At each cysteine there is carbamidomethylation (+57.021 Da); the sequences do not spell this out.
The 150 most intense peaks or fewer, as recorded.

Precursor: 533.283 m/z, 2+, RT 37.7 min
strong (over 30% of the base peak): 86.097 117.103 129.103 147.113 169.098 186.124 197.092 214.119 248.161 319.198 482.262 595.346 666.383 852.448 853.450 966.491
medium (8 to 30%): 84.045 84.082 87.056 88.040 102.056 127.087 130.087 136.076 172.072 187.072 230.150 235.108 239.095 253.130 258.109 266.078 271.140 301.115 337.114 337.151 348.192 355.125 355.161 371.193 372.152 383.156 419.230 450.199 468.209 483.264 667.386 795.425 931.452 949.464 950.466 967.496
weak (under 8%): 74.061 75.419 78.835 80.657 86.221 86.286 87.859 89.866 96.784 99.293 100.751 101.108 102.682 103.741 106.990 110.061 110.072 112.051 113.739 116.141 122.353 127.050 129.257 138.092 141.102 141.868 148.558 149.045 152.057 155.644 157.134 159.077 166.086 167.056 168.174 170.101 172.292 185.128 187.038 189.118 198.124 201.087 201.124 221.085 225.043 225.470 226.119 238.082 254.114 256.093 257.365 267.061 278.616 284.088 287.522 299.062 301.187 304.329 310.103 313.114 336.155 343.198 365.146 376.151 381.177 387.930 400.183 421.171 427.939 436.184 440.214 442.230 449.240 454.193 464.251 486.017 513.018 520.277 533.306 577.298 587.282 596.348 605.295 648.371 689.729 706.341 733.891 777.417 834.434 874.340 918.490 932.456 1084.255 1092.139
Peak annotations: 74.061 imm(T), 84.045 imm(E-H2O), 84.082 imm(K-NH3), 86.097 imm(L/I), 87.056 imm(N), 101.108 imm(K), 102.056 imm(E), 129.103 y1-H2O, 130.087 y1-NH3, 136.076 imm(Y), 147.113 y1, 157.134 internal AI-CO, 159.077 internal GE-CO, 172.072 internal NG, 185.128 internal AI, 186.124 a2, 187.072 internal GE, 197.092 b2-NH3, 201.087 internal EA, 214.119 b2, 230.150 y2-H2O, 235.108 internal YA, 248.161 y2, 253.130 b3-H2O, 254.114 b3-NH3, 258.109 internal GEA, 271.140 b3, 301.115 internal NGE, 301.187 y3-H2O, 319.198 y3, 336.155 internal YAT, 348.192 internal AIY, 371.193 internal GEAI, 372.152 internal NGEA, 383.156 b4-NH3, 400.183 b4, 419.230 internal AIYA, 449.240 internal IYAT, 454.193 b5-NH3, 464.251 y4-H2O, 482.262 y4, 483.264 y4 isotope, 595.346 y5, 596.348 y5 isotope, 648.371 y6-H2O, 666.383 y6, 667.386 y6 isotope, 777.417 y7-H2O, 795.425 y7, 834.434 y8-H2O, 852.448 y8, 853.450 y8 isotope, 949.464 y9-NH3, 950.466 y9-NH3 isotope, 966.491 y9, 967.496 y9 isotope
Peptide call: VNGEAIYATK, 99%
Monoisotopic mass: 1064.5502 Da; Bond coverage: 9 of 9; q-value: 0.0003

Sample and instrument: Enzyme used for proteolysis: trypsin. Instrument of acquisition: Q Exactive.